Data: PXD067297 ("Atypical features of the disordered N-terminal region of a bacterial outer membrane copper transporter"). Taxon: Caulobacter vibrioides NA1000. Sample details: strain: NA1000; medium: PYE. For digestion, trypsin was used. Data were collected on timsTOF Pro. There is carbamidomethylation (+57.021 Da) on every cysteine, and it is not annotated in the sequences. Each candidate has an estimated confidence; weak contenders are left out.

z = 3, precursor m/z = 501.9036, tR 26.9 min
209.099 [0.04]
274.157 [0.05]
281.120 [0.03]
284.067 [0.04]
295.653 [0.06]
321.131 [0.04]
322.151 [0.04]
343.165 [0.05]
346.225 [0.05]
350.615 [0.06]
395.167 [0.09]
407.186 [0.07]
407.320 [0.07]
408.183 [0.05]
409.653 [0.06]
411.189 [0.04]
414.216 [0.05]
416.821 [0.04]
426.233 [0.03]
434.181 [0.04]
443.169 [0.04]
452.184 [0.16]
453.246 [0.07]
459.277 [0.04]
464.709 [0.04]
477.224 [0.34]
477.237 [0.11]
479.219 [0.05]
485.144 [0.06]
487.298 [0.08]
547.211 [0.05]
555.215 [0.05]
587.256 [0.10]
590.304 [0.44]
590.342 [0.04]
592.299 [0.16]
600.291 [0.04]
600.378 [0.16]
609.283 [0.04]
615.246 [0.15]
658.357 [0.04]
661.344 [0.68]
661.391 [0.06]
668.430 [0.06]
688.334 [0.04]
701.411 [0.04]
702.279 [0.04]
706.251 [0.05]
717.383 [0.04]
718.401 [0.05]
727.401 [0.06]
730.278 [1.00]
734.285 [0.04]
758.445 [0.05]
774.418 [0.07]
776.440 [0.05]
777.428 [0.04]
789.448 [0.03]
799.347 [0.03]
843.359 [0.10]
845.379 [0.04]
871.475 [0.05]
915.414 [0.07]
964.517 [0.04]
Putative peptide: HADAGYDIALACAR
Estimated confidence: 99%
Close rivals: none in contention
Precursor error: -3.1 ppm; Protein match: Urocanate hydratase (hutU, B8H2R9); Location: 531-544; Organism: Caulobacter vibrioides
Marked peaks:
209.099  b(2)
295.653  y(5)++
395.167  b(4)
434.181  b(5)-H2O
452.184  b(5)
477.224  y(4)
587.256  a(6)
590.304  y(5)
615.246  b(6)
661.344  y(6)
702.279  a(7)
730.278  b(7)
774.418  y(7)
843.359  b(8)